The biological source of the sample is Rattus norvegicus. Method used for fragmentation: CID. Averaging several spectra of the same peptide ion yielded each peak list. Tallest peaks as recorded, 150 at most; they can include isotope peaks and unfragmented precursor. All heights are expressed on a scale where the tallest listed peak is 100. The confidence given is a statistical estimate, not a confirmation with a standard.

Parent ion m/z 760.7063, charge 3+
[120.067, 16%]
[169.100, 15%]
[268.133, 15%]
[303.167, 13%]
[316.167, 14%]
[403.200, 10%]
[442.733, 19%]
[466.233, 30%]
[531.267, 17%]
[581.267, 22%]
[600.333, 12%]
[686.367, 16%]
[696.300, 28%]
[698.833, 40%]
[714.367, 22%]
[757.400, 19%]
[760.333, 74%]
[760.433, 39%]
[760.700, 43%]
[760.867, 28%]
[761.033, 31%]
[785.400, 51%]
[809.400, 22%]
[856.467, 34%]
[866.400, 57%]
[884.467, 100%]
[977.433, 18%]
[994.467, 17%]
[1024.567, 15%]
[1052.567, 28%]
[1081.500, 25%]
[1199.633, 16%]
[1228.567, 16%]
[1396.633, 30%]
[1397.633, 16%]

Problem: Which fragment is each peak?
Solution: 303.17 [y3] | 466.23 [y4] | 581.27 [y5] | 696.30 [y6] | 809.40 [y7] | 866.40 [y8] | 994.47 [y9] | 1081.50 [y10] | 1228.57 [y11] | 1396.63 [y13] | 698.83 [y13²⁺] | 268.13 [b2] | 714.37 [b6] | 785.40 [b7] | 884.47 [b8] | 442.73 [b8²⁺] | 1052.57 [b10] | 1199.63 [b11] | 600.33 [b11²⁺] | 977.43 [y9-NH3] | 686.37 [a6] | 757.40 [a7] | 856.47 [a8] | 1024.57 [a10] | 169.10 [PA internal] | 316.17 [PAF internal] | 403.20 [PAFS internal] | 531.27 [PAFSQ internal] | 1397.63 [y13+i]

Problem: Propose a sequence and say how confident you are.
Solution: Q(-17.03)RPYSVAVPAFSQGLDDYGAR
Confidence in the match: very strong, 99%

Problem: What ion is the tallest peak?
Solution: The ion b8 gives the peak at m/z 884.467; it corresponds to the first 8 residues (QRPYSVAV), charge 1+.

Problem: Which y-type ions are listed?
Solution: y3, y4, y5, y6, y7, y8, y9, y10, y11 and y13.

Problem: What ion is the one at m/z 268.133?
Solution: You are looking at b2 at m/z 268.133, which corresponds to the first 2 residues (QR), charge 1+.